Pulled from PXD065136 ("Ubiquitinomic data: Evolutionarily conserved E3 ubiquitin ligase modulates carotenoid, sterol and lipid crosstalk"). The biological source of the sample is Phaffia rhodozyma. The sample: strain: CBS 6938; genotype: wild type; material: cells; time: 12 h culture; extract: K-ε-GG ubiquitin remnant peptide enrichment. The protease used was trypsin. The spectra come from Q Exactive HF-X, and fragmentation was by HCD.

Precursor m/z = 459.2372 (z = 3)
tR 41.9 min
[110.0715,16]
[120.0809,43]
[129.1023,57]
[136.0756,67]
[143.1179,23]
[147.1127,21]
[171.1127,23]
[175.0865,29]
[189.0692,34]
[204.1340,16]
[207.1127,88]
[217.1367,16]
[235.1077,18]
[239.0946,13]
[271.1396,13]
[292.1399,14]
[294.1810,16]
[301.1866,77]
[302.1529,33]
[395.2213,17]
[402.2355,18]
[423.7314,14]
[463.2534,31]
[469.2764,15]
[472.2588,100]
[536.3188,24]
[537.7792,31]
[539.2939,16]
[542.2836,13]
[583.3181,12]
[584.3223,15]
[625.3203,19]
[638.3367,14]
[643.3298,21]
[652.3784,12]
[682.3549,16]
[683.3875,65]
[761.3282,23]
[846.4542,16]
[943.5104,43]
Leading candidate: MGIMPGHIHTPGK, 99%
Precursor mass error: -0.2 ppm
Bond coverage: 11 of 12
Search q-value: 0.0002
Protein match: Succinate--CoA ligase [ADP-forming] subunit alpha, mitochondrial (A0A0F7SM56)
Protein positions: 166-178
Species: Phaffia rhodozyma
Assignments:
[110.0715,16] = H immonium
[120.0809,43] = none
[129.1023,57] = y1-H2O
[136.0756,67] = none
[143.1179,23] = internal GI-CO
[147.1127,21] = y1
[171.1127,23] = internal GI
[175.0865,29] = none
[189.0692,34] = b2
[204.1340,16] = y2
[207.1127,88] = none
[217.1367,16] = none
[235.1077,18] = none
[239.0946,13] = none
[271.1396,13] = none
[292.1399,14] = internal PGH
[294.1810,16] = none
[301.1866,77] = y3
[302.1529,33] = b3
[395.2213,17] = y7++
[402.2355,18] = y4
[423.7314,14] = y8++
[463.2534,31] = y9-H2O++
[469.2764,15] = none
[472.2588,100] = y9++
[536.3188,24] = none
[537.7792,31] = y10++
[539.2939,16] = y5
[542.2836,13] = internal PGHIH
[583.3181,12] = none
[584.3223,15] = none
[625.3203,19] = none
[638.3367,14] = none
[643.3298,21] = internal PGHIHT
[652.3784,12] = y6
[682.3549,16] = none
[683.3875,65] = none
[761.3282,23] = none
[846.4542,16] = y8
[943.5104,43] = y9